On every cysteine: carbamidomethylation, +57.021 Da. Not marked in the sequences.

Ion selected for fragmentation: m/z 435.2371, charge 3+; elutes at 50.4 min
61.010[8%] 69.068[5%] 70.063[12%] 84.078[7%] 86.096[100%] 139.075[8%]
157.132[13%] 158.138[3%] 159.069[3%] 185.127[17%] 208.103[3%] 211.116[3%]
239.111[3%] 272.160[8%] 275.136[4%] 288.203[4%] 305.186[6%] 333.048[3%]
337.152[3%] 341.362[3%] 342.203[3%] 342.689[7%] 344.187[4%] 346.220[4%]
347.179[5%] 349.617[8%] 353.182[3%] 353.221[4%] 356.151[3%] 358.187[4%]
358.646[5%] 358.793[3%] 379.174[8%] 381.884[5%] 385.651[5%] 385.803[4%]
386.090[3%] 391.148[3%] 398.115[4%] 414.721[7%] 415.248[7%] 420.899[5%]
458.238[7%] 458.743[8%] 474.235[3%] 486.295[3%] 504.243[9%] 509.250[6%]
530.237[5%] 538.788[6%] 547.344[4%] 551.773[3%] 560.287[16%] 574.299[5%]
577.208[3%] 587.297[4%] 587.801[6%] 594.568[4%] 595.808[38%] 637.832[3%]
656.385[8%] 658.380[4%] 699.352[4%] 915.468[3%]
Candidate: IAGFSTHLMK(carb)R (prob. 0.85)
PTMs: carbamylation on K10; Molecular formula: C57H94N18O15S; Monoisotopic mass: 1302.6867 Da; Precursor error: +2.1 ppm; Matched intensity: 46%; Measured neutral mass: 1302.689 Da; Order not shown by the fragments: G3-F4, T6-M9, K10-R11
Marked peaks: 346.220 = y2, 414.721 = y6²⁺, 915.468 = y7, 458.238 = y7²⁺, 560.287 = y9²⁺, 595.808 = y10²⁺, 185.127 = b2, 551.773 = y9-NH3²⁺, 587.297 = y10-NH3²⁺, 157.132 = a2, 211.116 = internal-TH-CO, 239.111 = internal-TH, 86.096 = immonium L/I

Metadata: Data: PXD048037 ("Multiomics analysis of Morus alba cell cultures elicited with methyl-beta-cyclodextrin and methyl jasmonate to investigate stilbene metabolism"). The sample was prepared from Morus alba. Sample details: material: suspension culture cells; extract: total protein, phenol extraction, tryptic digest. The digestion used trypsin. For these measurements the instrument was 6550 iFunnel Q-TOF LC/MS and fragmentation was done by CID.